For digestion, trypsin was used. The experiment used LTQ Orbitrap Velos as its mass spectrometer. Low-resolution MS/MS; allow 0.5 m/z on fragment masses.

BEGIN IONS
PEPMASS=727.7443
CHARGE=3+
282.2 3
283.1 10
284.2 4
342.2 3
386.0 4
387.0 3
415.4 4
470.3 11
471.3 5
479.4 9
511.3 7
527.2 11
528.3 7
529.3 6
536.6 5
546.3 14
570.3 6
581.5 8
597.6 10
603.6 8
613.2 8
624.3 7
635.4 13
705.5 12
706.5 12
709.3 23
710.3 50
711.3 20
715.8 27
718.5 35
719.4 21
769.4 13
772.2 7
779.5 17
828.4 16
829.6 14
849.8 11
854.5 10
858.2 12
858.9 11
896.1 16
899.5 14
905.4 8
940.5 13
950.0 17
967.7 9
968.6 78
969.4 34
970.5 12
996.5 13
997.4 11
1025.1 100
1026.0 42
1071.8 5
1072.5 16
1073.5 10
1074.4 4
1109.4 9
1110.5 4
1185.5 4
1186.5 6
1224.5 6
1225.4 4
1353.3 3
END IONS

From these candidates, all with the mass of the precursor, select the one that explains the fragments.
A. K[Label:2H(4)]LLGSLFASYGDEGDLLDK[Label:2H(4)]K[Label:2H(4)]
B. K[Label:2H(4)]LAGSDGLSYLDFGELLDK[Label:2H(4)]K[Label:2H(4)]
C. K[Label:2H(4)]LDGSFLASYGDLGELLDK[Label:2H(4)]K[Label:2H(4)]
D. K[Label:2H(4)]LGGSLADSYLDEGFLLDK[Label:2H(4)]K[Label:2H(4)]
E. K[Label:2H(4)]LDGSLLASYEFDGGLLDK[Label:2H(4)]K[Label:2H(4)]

D: K[Label:2H(4)]LGGSLADSYLDEGFLLDK[Label:2H(4)]K[Label:2H(4)]. Series b and y, matched ions: 8 for A, 16 for B, 8 for C, 21 for D and 8 for E.

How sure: high, 99%
Fragment matches:
- 283.1: y2
- 511.3: y4
- 624.3: y5
- 828.4: y7
- 1072.5: y9
- 1185.5: y10
- 718.5: y12++
- 968.6: y18++
- 1025.1: y19++
- 996.5: b10
- 1109.4: b11
- 1224.5: b12
- 779.5: b15++
- 950.0: b18++
- 709.3: y12-H2O++
- 858.9: y15-H2O++
- 342.2: b4-H2O
- 546.3: b11-H2O++
- 479.4: y8++ or y12+++
- 613.2: b12++ or b7-H2O
- 940.5: y8-NH3 or y17++
- 1073.5: y9 iso1
- 1110.5: b11 iso1
- 1225.4: b12 iso1